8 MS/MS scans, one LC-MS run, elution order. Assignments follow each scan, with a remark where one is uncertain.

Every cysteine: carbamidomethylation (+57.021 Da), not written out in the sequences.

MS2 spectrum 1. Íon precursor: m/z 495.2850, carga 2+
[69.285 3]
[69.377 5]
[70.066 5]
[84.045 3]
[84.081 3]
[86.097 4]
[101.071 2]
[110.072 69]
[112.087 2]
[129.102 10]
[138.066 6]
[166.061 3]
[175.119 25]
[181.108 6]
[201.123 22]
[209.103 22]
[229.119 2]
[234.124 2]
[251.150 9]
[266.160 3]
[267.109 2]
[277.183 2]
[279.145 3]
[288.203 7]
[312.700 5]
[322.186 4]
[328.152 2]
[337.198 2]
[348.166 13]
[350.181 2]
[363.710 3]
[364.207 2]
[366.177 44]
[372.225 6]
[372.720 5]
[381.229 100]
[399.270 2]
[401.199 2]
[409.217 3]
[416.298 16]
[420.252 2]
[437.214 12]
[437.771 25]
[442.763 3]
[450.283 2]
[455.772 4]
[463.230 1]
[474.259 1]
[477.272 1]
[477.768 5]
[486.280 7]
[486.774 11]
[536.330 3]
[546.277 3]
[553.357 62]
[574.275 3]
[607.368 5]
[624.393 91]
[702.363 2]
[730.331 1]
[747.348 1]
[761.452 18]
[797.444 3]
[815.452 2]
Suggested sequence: DLHAHKLR - 0.99
Mass error: -1.2 ppm | Bond coverage: 7 of 7 | Order taken from the database: none
Ion assignments: 84.081 is imm(K-NH3) | 86.097 is imm(L/I) | 110.072 is imm(H) | 112.087 is imm(R-NH3) | 175.119 is y1 | 181.108 is int. HA-CO | 201.123 is a2 | 209.103 is int. HA | 229.119 is b2 | 251.150 is int. LH | 266.160 is int. HK | 277.183 is y4^2+ | 288.203 is y2 | 312.700 is y5^2+ | 322.186 is int. LHA | 337.198 is int. AHK | 348.166 is b3-H2O | 366.177 is b3 | 372.720 is y6-NH3^2+ | 381.229 is y6^2+ | 399.270 is y3-NH3 | 409.217 is a4 | 416.298 is y3 | 437.214 is b4 | 437.771 is y7^2+ | 450.283 is int. AHKL | 474.259 is int. HAHK | 486.280 is p-H2O^2+ | 486.774 is p-NH3^2+ | 536.330 is y4-NH3 | 546.277 is a5 | 553.357 is y4 | 574.275 is b5 | 607.368 is y5-NH3 | 624.393 is y5 | 702.363 is b6 | 761.452 is y6 | 797.444 is b7-H2O | 815.452 is b7

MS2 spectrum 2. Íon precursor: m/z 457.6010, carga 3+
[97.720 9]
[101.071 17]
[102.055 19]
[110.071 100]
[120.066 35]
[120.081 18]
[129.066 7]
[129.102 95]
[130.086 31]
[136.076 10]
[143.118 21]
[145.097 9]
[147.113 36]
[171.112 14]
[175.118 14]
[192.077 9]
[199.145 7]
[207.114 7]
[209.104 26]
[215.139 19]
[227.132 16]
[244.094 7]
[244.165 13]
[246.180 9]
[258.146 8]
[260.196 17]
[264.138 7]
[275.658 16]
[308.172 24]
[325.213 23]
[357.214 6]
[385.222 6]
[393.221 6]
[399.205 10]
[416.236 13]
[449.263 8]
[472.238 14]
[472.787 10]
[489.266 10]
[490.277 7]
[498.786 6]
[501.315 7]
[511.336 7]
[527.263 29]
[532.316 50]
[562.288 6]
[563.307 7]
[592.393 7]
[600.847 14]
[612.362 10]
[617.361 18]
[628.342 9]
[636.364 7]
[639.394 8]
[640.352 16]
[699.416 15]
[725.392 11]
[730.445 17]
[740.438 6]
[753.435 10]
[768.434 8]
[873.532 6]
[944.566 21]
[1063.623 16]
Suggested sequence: RNQQILKDQVK at M+1 - 0.99
Bond coverage: 8 of 10 | From protein: Early endosome antigen 1 (EEA1, Q15075) | Order taken from the database: R1-Q3
Ion assignments: 101.071 is imm(Q) | 129.102 is y1-H2O | 130.086 is y1-NH3 | 147.113 is y1 | 246.180 is y2 | 264.138 is b4^2+ | 357.214 is y3-NH3 | 399.205 is b3 | 472.238 is y4-NH3 | 489.266 is y4 | 498.786 is b8^2+ | 527.263 is b4 | 617.361 is y5 | 640.352 is b5 | 730.445 is y6 | 753.435 is b6

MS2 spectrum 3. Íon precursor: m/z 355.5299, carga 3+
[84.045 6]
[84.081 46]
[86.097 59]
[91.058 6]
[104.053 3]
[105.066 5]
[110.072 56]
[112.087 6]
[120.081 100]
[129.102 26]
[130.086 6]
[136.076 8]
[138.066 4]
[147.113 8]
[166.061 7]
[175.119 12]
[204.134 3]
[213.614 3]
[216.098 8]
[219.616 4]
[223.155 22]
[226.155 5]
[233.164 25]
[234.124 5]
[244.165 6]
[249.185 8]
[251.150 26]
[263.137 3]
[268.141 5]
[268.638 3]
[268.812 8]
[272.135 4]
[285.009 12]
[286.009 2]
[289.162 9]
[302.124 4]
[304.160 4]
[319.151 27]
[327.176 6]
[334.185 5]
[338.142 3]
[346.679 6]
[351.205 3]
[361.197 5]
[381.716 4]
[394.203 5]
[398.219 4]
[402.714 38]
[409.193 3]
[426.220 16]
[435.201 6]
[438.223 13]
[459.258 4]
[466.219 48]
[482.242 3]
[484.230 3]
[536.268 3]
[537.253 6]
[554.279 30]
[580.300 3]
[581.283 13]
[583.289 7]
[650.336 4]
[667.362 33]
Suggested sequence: FIHLQHNR - 0.99
Mass error: +0.3 ppm | Bond coverage: 7 of 7 | From protein: Lumican (LUM, P51884) | Order taken from the database: none
Ion assignments: 84.045 is imm(Q-NH3) | 86.097 is imm(L/I) | 110.072 is imm(H) | 112.087 is imm(R-NH3) | 120.081 is imm(F) | 175.119 is y1 | 213.614 is y3^2+ | 223.155 is int. IH-CO | 233.164 is a2 | 251.150 is int. IH | 268.812 is y6^3+ | 272.135 is y2-NH3 | 289.162 is y2 | 334.185 is y5^2+ | 394.203 is y6-NH3^2+ | 398.219 is b3 | 402.714 is y6^2+ | 409.193 is y3-NH3 | 426.220 is y3 | 459.258 is y7^2+ | 536.268 is y4-H2O | 537.253 is y4-NH3 | 554.279 is y4 | 650.336 is y5-NH3 | 667.362 is y5

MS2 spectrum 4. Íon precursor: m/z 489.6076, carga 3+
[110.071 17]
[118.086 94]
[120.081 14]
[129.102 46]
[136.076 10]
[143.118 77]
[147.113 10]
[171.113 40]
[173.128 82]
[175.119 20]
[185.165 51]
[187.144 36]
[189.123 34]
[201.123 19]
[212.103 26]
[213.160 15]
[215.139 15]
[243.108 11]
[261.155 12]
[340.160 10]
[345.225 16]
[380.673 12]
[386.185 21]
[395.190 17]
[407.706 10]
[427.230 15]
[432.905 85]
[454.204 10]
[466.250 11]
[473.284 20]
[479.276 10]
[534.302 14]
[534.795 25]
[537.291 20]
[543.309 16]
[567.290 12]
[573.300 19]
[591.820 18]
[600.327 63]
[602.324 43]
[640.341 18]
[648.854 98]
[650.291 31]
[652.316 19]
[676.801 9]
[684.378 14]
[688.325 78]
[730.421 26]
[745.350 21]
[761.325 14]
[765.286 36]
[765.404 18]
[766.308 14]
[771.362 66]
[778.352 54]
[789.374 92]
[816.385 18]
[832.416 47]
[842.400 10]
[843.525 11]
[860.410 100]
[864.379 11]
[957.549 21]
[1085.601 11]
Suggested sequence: VAPNQNLKEQGLR - 0.99
Mass error: +0.6 ppm | Bond coverage: 10 of 12 | From protein: Collagen alpha-2(VI) chain (COL6A2, P12110) | Order taken from the database: N6-L7, G11-L12
Ion assignments: 143.118 is a2 | 171.113 is b2 | 175.119 is y1 | 340.160 is int. PNQ | 345.225 is y3 | 432.905 is y11^3+ | 454.204 is int. PNQN | 473.284 is y4 | 479.276 is y8^2+ | 534.302 is y9-H2O^2+ | 534.795 is y9-NH3^2+ | 543.309 is y9^2+ | 567.290 is int. PNQNL | 591.820 is y10-NH3^2+ | 600.327 is y10^2+ | 602.324 is y5 | 640.341 is y11-NH3^2+ | 648.854 is y11^2+ | 684.378 is y12^2+ | 730.421 is y6 | 957.549 is y8 | 1085.601 is y9

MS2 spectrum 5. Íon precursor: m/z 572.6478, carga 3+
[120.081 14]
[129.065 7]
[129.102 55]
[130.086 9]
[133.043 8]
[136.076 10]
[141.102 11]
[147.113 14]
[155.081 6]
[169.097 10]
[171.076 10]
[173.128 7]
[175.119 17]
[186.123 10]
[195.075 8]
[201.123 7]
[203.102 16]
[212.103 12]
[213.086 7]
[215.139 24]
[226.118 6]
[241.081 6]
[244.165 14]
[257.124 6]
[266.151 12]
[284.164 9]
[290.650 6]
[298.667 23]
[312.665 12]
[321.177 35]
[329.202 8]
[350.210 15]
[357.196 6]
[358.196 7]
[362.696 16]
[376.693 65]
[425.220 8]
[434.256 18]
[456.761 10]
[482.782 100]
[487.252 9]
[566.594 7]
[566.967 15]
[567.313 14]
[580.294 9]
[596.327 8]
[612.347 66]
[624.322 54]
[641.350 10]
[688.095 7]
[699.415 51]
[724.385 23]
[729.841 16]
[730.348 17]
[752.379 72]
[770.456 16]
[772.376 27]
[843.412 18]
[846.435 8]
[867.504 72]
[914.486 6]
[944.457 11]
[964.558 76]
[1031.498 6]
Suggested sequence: TRQTHQPPAPNSLIR - 0.90
Mass error: -0.7 ppm | Bond coverage: 6 of 14 | From protein: Complement C1q subcomponent subunit C (C1QC, P02747) | Order taken from the database: T1-H5, P10-I14
Ion assignments: 141.102 is int. PA-CO | 169.097 is int. PA | 173.128 is int. SL-CO | 175.119 is y1 | 201.123 is int. SL | 212.103 is int. PN | 226.118 is int. QP | 266.151 is int. PPA | 312.665 is b5^2+ | 350.210 is y6^2+ | 376.693 is b6^2+ | 425.220 is b7^2+ | 434.256 is y8^2+ | 482.782 is y9^2+ | 566.967 is p-NH3^3+ | 596.327 is a5 | 624.322 is b5 | 699.415 is y6 | 724.385 is a6 | 752.379 is b6 | 770.456 is y7 | 867.504 is y8 | 964.558 is y9

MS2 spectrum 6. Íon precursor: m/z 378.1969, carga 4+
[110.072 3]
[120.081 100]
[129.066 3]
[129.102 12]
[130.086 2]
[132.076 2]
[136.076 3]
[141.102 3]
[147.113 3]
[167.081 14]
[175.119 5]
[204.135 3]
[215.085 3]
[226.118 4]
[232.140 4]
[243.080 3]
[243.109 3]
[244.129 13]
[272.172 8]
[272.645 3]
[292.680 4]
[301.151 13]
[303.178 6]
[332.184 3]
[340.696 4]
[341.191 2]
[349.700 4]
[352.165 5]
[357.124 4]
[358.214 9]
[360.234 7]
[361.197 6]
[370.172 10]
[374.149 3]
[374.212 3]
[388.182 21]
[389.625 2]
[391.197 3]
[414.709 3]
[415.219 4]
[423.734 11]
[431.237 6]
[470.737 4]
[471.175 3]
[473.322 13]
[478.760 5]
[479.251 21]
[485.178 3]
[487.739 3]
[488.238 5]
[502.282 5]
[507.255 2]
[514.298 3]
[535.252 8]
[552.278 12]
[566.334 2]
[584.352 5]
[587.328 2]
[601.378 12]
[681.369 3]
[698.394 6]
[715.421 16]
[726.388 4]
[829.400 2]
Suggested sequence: KDSGFQMNQLRGK at M+1 - 0.99
Bond coverage: 10 of 12 | From protein: Serotransferrin (TF, P02787) | Order taken from the database: K1-D2, S3-G4
Ion assignments: 120.081 is imm(F) | 129.102 is y1-H2O | 130.086 is y1-NH3 | 147.113 is y1 | 204.135 is y2 | 226.118 is b2-H2O | 243.109 is int. NQ | 244.129 is b2 | 292.680 is y5-NH3^2+ | 349.700 is y6-NH3^2+ | 358.214 is y6^2+ | 360.234 is y3 | 370.172 is b4-H2O | 374.149 is int. QMN | 388.182 is b4 | 415.219 is y7-NH3^2+ | 423.734 is y7^2+ | 473.322 is y4 | 479.251 is y8-NH3^2+ | 507.255 is a5 | 535.252 is b5 | 584.352 is y5-NH3 | 601.378 is y5 | 698.394 is y6-NH3 | 715.421 is y6

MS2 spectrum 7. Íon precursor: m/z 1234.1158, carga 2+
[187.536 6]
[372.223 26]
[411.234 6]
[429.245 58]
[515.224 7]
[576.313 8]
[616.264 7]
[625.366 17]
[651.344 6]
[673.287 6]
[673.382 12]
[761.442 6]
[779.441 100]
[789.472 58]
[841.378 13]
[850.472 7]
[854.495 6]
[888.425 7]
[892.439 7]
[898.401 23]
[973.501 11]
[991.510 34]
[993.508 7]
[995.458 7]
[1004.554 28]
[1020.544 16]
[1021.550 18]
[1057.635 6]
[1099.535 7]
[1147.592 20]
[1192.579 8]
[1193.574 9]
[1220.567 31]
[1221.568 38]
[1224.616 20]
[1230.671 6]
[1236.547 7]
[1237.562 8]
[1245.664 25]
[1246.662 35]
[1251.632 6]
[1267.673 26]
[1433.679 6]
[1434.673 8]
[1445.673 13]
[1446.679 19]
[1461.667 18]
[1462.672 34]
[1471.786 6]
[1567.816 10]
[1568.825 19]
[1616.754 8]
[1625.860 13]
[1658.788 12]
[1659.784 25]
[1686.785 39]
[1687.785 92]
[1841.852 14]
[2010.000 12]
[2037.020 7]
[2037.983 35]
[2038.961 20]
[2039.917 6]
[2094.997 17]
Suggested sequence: FRTGSGQGPSSTGQPGRGFQSGVGR at M+2 - 0.40; else something unlisted - 0.60
Ion assignments: 888.425 is b9 | 1020.544 is y10 | 1021.550 is y10 13C | 1220.567 is b13 | 1221.568 is b13 13C | 1224.616 is p-NH3^2+ | 1245.664 is y12 | 1246.662 is y12 13C | 1445.673 is b15 | 1446.679 is b15 13C | 1658.788 is b17 | 1659.784 is b17 13C

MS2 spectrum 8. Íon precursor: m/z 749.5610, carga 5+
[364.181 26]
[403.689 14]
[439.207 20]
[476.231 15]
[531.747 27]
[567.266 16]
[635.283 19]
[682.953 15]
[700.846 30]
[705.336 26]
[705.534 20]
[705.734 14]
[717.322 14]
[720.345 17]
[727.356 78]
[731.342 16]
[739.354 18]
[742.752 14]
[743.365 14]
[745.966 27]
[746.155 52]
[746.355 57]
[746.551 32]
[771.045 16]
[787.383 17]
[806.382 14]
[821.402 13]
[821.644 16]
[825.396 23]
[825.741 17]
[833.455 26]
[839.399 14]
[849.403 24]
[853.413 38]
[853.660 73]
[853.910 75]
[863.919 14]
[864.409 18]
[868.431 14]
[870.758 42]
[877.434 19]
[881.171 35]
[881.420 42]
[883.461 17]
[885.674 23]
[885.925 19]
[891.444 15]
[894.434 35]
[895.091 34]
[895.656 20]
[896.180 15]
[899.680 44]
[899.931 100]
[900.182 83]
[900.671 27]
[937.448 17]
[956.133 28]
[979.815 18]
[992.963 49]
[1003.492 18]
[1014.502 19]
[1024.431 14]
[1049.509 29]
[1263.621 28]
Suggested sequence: FGQGAHHAAGQAGNEAGRFGQGVHHGLSEGWKETEK at M+1 - 0.90
Bond coverage: 9 of 35 | From protein: Suprabasin (SBSN, Q6UWP8) | Order taken from the database: F1-H7, G10-Q11, G13-E15, A16-H24, G26-E29, G30-K36
Ion assignments: 403.689 is b8^2+ | 439.207 is b9^2+ | 531.747 is b11^2+ | 567.266 is b12^2+ | 700.846 is y12^2+ | 717.322 is b15^2+ | 745.966 is p-NH3^5+ | 806.382 is b8 | 870.758 is y24^3+ | 877.434 is y7 | 894.434 is y25^3+ | 956.133 is y27^3+ | 979.815 is y28^3+ | 1003.492 is y29^3+ | 1263.621 is y11

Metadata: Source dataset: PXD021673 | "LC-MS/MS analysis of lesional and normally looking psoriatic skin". This one is from Homo sapiens. Sample details: material: healthy skin; clinical group: healthy volunteer. The sample was digested using trypsin. Fragmentation: HCD; instrument: Q Exactive.